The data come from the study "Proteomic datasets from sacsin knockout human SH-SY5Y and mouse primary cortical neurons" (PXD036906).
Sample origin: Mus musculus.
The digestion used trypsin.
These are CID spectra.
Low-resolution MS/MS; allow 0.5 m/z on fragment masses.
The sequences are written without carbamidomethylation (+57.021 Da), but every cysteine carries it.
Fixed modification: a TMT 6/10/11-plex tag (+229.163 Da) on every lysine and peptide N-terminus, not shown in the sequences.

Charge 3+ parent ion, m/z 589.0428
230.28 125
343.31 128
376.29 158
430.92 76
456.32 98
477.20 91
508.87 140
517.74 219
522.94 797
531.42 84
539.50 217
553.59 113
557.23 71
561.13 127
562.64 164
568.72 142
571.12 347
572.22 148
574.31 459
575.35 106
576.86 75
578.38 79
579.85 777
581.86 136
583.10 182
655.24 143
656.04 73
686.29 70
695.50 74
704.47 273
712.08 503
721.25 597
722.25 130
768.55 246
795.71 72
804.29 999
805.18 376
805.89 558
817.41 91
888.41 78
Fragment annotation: [(376.29, "y1+"), (477.20, "y2+"), (721.25, "y4+"), (531.42, "y7++"), (581.86, "y8++"), (655.24, "y9++"), (712.08, "y10++"), (343.31, "b1+"), (456.32, "b2+"), (704.47, "b4+"), (817.41, "b5+"), (888.41, "b6+"), (522.94, "b7++"), (571.12, "b8++"), (695.50, "b10++"), (562.64, "b8-H2O++"), (583.10, "parent-H2O+++"), (722.25, "y4+ M+1")]
Assignment: LLFTLARPFTK, confident
Molecular formula: C80[13C]8H143N17[15N]2O18
Theoretical neutral mass: 1764.1068 Da
Precursor error: -0.1 ppm
Share of listed intensity explained: 44%
Cleavages seen: 10 of 10
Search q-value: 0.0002
Species: Mus musculus
Measured neutral mass: 1764.107 Da